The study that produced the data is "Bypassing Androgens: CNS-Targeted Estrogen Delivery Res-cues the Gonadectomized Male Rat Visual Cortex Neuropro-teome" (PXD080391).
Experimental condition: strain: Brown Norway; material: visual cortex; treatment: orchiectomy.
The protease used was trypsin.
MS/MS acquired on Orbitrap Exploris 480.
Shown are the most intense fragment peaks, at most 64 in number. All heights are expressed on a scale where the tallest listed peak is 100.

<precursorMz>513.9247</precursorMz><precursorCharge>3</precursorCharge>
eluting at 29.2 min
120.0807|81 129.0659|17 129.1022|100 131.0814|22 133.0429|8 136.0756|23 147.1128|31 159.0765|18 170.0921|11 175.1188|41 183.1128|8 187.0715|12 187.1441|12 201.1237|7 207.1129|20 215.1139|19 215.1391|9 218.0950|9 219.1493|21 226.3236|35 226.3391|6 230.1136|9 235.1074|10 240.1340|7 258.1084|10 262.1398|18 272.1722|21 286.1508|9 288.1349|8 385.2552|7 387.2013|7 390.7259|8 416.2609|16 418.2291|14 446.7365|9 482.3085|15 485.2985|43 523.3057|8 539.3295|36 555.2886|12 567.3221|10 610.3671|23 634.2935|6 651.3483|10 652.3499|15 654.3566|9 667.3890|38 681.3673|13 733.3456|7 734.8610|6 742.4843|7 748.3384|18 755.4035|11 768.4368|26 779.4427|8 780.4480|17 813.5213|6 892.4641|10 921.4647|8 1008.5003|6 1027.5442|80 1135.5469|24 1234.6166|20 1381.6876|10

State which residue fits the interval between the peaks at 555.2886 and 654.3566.
That is a gap of 99.0680, so it matches valine (V) (residue mass 99.0684).

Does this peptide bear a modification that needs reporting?
Modifications to report: none.

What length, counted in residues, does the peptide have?
A total of 14 residues.

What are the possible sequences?
- ASFVNEHTVHGVDK - very strong, 99%

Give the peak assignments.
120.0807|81 [immonium F] 129.0659|17 [none] 129.1022|100 [y1-H2O] 131.0814|22 [a2] 133.0429|8 [none] 136.0756|23 [none] 147.1128|31 [y1] 159.0765|18 [b2] 170.0921|11 [none] 175.1188|41 [none] 183.1128|8 [none] 187.0715|12 [none] 187.1441|12 [none] 201.1237|7 [none] 207.1129|20 [none] 215.1139|19 [none] 215.1391|9 [none] 218.0950|9 [none] 219.1493|21 [none] 226.3236|35 [none] 226.3391|6 [none] 230.1136|9 [none] 235.1074|10 [none] 240.1340|7 [none] 258.1084|10 [none] 262.1398|18 [y2] 272.1722|21 [none] 286.1508|9 [none] 288.1349|8 [b3-H2O] 385.2552|7 [none] 387.2013|7 [b4-H2O] 390.7259|8 [none] 416.2609|16 [none] 418.2291|14 [y4] 446.7365|9 [y8++] 482.3085|15 [none] 485.2985|43 [none] 523.3057|8 [none] 539.3295|36 [none] 555.2886|12 [y5] 567.3221|10 [none] 610.3671|23 [none] 634.2935|6 [none] 651.3483|10 [none] 652.3499|15 [none] 654.3566|9 [y6] 667.3890|38 [none] 681.3673|13 [none] 733.3456|7 [none] 734.8610|6 [y13++] 742.4843|7 [none] 748.3384|18 [none] 755.4035|11 [y7] 768.4368|26 [none] 779.4427|8 [none] 780.4480|17 [none] 813.5213|6 [none] 892.4641|10 [y8] 921.4647|8 [none] 1008.5003|6 [none] 1027.5442|80 [none] 1135.5469|24 [y10] 1234.6166|20 [y11] 1381.6876|10 [y12]

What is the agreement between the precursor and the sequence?
By calculation the m/z is 513.9232, which means an error of +2.9 ppm.

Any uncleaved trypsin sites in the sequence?
No.

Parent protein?
Thioredoxin reductase 2, mitochondrial (Txnrd2, Q9Z0J5), residues 161 to 174.